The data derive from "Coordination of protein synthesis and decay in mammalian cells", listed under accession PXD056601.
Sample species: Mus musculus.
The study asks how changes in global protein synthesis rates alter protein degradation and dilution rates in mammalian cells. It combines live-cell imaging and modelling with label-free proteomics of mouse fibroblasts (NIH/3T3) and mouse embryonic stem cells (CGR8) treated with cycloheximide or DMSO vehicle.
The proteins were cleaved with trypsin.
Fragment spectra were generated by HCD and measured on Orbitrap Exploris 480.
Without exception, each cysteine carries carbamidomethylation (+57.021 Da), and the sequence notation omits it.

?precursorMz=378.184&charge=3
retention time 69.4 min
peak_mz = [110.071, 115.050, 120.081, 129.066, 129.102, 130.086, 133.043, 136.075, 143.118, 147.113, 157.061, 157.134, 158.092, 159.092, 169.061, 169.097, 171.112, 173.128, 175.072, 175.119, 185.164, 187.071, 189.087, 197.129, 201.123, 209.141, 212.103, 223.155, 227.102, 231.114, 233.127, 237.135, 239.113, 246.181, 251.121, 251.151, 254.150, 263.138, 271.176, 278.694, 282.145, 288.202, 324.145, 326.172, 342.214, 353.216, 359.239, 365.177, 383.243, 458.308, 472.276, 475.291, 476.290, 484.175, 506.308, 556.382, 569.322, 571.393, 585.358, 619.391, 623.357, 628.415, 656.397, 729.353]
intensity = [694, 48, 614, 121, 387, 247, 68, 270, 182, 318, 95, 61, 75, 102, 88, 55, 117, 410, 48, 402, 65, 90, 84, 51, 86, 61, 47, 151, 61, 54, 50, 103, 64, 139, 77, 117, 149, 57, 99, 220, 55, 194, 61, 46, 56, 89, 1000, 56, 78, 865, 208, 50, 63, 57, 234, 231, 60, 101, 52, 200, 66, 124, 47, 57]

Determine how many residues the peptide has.
A total of 8 residues.

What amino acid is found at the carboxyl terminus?
The residue is lysine (K).

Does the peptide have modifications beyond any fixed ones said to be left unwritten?
The answer is no.

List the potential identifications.
QQFCWHVK (0.99)

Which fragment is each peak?
imm(H) (110.071), imm(F) (120.081), y1-18 (129.102), y1-17 (130.086), imm(C(cam)) (133.043), y1 (147.113), imm(W) (159.092), b2-18 (239.113), y2 (246.181), y5^2 (365.177), y3 (383.243), int(CWH) (484.175), y4 (569.322), y5 (729.353)